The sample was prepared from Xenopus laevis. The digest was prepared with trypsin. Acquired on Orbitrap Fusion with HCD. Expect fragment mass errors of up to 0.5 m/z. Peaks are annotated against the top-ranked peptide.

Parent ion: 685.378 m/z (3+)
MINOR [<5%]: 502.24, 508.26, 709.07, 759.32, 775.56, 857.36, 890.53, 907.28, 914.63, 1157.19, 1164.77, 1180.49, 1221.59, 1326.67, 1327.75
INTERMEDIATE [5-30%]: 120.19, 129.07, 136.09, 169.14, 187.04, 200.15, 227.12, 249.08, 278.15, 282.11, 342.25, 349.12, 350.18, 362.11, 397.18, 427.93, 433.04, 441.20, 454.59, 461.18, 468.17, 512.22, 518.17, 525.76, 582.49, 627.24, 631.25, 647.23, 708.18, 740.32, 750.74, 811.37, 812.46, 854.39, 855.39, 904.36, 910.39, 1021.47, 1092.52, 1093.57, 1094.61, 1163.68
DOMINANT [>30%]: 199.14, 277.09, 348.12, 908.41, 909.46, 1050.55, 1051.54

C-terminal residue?
Lysine, i.e. K.

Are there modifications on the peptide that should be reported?
No modifications to list.

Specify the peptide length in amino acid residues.
Residue count: 18.

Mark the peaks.
- 129.07: y_1-H2O+
- 136.09: imm. Y
- 199.14: a_2+
- 227.12: b_2+
- 342.25: b_3+
- 427.93: y_7++
- 512.22: b_5+
- 525.76: y_9++
- 582.49: y_10++
- 627.24: b_6+
- 740.32: y_6-NH3+
- 854.39: y_7+
- 855.39: y_7+ 13C
- 914.63: y_16++
- 1050.55: y_9+
- 1051.54: y_9+ 13C
- 1163.68: y_10+
- 1164.77: y_10+ 13C
- 1326.67: y_11+
- 1327.75: y_11+ 13C

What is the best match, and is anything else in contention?
LLDAVDTYIPVPPRELDK - 99%

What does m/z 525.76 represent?
That's y_9++ at m/z 525.76, in other words the last 9 residues (PVPPRELDK), charge 2+.

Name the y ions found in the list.
y7, y9, y10, y11 and y16.

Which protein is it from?
Elongation factor Tu (LOC108704215, A0A8J1LYE7), residues 239 to 256.

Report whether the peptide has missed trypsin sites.
After R14; 1 in total.